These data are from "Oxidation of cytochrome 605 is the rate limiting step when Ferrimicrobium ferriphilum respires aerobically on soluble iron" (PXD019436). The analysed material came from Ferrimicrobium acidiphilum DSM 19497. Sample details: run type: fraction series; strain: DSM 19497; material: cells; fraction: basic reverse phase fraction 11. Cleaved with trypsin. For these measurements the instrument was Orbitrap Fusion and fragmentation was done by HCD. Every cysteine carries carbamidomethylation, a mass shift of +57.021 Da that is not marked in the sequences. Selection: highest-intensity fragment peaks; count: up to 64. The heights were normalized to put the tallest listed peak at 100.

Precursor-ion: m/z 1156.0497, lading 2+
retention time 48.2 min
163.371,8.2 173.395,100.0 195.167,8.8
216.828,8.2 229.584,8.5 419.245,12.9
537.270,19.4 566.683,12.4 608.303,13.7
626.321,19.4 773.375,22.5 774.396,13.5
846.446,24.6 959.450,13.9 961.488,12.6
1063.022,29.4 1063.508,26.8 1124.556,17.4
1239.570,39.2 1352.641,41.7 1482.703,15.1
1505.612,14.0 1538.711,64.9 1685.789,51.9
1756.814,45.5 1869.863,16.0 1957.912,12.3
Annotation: 419.25 (y3 +LMR), 846.45 (y8), 961.49 (y9 +D), 1124.56 (y10 +Y), 1239.57 (y11 +D), 1352.64 (y12 +L), 1538.71 (y14 +GE), 1685.79 (y15 +F), 1756.81 (y16 +A), 1063.02 (y20++), 626.32 (b7), 773.38 (b8 +F), 959.45 (b10 +GE), 537.27 (b6-H2O), 608.30 (b7-H2O)
Peptide call: DAPASLAFGELDYDGAVEALMR (0.90)
Modified residues: none; Theoretical neutral mass: 2310.0838 Da; Precursor mass error: +0.4 ppm; Share of listed intensity explained: 64%; Backbone bonds with an ion: 10 of 21; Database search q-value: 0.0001; Protein's organism: Ferrimicrobium acidiphilum; Order taken from the database: D1-A2, P3-L6, G9-E10, G15-A19, L20-R22